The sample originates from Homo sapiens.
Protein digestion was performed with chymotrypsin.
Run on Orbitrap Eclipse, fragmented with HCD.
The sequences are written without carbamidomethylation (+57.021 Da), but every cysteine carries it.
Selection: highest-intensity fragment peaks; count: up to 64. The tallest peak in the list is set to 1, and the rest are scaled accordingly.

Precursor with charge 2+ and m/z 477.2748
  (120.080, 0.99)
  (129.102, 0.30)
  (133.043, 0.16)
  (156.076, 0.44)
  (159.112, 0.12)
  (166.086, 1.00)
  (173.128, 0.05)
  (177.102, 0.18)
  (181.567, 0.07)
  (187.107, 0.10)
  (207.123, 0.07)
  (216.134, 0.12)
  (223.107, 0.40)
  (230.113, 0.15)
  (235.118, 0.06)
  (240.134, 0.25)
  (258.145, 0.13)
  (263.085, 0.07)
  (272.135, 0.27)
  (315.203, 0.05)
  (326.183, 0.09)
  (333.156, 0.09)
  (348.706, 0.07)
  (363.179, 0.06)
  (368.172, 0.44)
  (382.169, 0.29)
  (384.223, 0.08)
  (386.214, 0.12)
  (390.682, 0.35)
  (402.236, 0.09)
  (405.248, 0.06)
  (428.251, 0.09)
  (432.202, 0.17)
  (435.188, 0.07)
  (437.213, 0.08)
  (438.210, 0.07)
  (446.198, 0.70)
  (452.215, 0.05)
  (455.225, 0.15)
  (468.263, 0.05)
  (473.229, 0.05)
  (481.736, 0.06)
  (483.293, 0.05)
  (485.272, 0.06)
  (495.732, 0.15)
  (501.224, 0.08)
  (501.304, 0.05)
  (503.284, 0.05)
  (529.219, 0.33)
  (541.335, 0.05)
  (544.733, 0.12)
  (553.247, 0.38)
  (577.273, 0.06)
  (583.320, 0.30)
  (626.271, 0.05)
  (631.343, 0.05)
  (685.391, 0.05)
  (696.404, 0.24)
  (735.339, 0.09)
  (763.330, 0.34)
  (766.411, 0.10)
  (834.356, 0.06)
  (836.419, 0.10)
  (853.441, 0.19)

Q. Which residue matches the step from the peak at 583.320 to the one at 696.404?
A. The residue matching the gap of 113.084 is leucine or isoleucine (L/I), residue mass 113.084.

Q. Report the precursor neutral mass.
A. The m/z less the proton mass (1.00728), all multiplied by 2, is 952.535 Da.

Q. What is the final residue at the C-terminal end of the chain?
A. Histidine, i.e. H.

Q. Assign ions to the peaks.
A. y1 at 156.08 | y5 at 583.32 | b3-H2O at 240.13 | y6 at 696.40 | y4 at 455.23 | b3 at 258.15 | y3 at 326.18 | y4-H2O at 437.21 | y6^2 at 348.71 | y7^2 at 405.25 | b7 at 685.39

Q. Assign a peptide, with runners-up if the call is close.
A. GSLLKEGIH
Estimated probability: 95%

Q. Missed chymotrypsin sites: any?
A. Cleavage was missed after L3 and L4, for a total of 2.

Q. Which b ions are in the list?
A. b3 and b7.

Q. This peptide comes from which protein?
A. 2-oxoglutarate dehydrogenase-like, mitochondrial (OGDHL, Q9ULD0), residues 649 to 657; it is shared, with other genes numbering 1.

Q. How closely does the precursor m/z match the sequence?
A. The m/z calculates to 477.2744, so the error is +0.9 ppm.